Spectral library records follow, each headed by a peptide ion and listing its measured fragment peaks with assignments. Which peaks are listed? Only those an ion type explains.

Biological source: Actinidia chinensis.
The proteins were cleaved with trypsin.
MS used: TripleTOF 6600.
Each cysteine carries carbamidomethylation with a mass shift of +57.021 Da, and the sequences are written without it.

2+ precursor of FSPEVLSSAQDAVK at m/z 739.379
120.083/4 (imm F)
129.101/6 (y1-H2O)
147.115/9 (y1)
227.104/19 (internal PE)
439.259/10 (internal PEVL)
461.209/12 (b4)
526.286/12 (internal PEVLS)
542.264/4 (b5-H2O)
613.324/7 (y6-H2O)
622.331/100 (y12²⁺)
631.349/6 (y6)
718.375/20 (y7)
805.405/61 (y8)
847.420/3 (b8)
918.490/79 (y9)
1017.558/22 (y10)
1146.606/13 (y11)
1243.646/18 (y12)
Confidence in the match: 0.99

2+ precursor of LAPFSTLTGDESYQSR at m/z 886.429
185.128/2 (b2)
217.133/11 (internal PF-CO)
245.130/5 (internal PF)
262.150/3 (y2)
282.182/2 (b3)
332.163/10 (internal PFS)
429.245/3 (b4)
516.278/2 (b5)
546.295/5 (internal PFSTL)
553.273/5 (y4)
617.336/2 (b6)
640.307/5 (y5)
647.344/2 (internal PFSTLT)
730.404/3 (b7)
769.354/10 (y6)
785.361/6 (y14-H2O²⁺)
794.369/100 (y14²⁺)
829.889/6 (y15²⁺)
877.418/3 (precursor-H2O²⁺)
941.393/34 (y8)
1024.422/1 (y9-H2O)
1042.447/58 (y9)
1137.500/2 (y10-H2O)
1155.530/17 (y10)
1256.572/17 (y11)
1325.596/2 (y12-H2O)
1343.610/24 (y12)
1382.623/2 (b13)
1472.655/1 (y13-H2O)
1490.685/8 (y13)
Confidence in the match: 0.99